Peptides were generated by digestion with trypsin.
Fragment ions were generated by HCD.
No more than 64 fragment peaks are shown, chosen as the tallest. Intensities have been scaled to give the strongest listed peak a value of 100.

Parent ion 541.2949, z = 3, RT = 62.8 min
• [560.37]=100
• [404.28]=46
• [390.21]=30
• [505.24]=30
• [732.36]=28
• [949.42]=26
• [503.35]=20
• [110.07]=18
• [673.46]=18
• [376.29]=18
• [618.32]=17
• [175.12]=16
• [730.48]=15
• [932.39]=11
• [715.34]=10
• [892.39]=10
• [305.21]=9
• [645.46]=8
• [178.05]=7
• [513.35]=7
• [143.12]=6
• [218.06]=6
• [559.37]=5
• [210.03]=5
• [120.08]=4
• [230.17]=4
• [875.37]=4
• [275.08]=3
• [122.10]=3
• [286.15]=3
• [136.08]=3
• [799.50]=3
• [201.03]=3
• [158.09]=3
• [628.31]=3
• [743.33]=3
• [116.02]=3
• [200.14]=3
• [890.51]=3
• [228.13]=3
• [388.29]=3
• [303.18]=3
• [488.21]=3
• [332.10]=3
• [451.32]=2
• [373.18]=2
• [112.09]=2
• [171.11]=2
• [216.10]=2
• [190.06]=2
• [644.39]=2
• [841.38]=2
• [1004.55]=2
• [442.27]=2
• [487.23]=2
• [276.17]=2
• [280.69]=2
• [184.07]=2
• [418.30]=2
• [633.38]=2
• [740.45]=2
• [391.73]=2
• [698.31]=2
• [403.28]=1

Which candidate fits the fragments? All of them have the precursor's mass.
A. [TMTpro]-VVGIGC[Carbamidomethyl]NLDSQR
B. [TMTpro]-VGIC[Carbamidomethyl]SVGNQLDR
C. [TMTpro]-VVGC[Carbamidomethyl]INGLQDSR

Answer: A
Matching b and y ions: 15 for A, 2 for B and 7 for C.

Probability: 0.99
Fragment annotation:
ion	m/z
y1	175.12
y2	303.18
y3	390.21
y4	505.24
y5	618.32
y6	732.36
y7	892.39
y8	949.42
b1	404.28
b2	503.35
b3	560.37
b4	673.46
b5	730.48
b6	890.51
b7	1004.55
y1-NH3	158.09
y2-NH3	286.15
y3-NH3	373.18
y4-H2O	487.23
y4-NH3	488.21
y6-NH3	715.34
y7-NH3	875.37
y8-NH3	932.39
a1	376.29
a4	645.46
int(GI-CO)	143.12
int(GI)	171.11
int(GC[Carbamidomethyl]-CO)	190.06
int(NL-CO)	200.14
int(SQ)	216.10
int(GC[Carbamidomethyl])	218.06
int(NL)	228.13
int(C[Carbamidomethyl]N)	275.08
int(GC[Carbamidomethyl]N)	332.10
immonium R-NH3	112.09
whole tag	305.21